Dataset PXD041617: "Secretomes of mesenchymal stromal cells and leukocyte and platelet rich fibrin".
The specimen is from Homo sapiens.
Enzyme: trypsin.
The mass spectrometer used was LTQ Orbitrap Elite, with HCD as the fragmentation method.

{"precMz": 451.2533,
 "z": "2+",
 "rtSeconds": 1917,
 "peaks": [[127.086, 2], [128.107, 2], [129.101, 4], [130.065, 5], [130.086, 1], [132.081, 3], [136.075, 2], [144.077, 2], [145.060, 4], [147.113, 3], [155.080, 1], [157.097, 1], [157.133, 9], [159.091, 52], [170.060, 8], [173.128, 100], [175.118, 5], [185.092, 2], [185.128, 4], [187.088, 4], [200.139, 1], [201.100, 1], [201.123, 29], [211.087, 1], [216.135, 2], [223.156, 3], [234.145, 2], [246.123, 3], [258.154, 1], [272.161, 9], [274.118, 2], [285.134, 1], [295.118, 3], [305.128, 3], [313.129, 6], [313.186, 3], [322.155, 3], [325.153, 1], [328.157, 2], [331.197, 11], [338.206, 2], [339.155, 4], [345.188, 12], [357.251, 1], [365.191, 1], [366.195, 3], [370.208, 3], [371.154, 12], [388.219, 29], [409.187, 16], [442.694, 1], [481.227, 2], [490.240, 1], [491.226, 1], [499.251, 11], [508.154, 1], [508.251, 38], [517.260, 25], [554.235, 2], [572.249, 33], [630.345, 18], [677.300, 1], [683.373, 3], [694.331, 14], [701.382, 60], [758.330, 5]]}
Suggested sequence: SLAIEGPSK [0.99]
PTMs: none | Formula: C39H68N10O14 | Error: +0.4 ppm | Intensity explained: 57% | Protein match: Filamin-A (FLNA, P21333) | Location: 1899-1907 | Protein's organism: Homo sapiens | Cleavage: one end was not made by the enzyme | Order not fixed by the main ion series: S1-L2
Peak labels: y1 147.113; y2 234.145; y3 331.197; y4 388.219; y5 517.260; y6 630.345; y7 701.382; b2 201.123; b3 272.161; y1-H2O 129.101; y1-NH3 130.086; y2-H2O 216.135; y3-H2O 313.186; y4-H2O 370.208; y5-H2O 499.251; y7-H2O 683.373; a2 173.128; internal GP-CO 127.086; internal GP 155.080; internal PS-CO 157.097; internal LA-CO 157.133; internal PS 185.092; internal LA 185.128; internal EGPS 371.154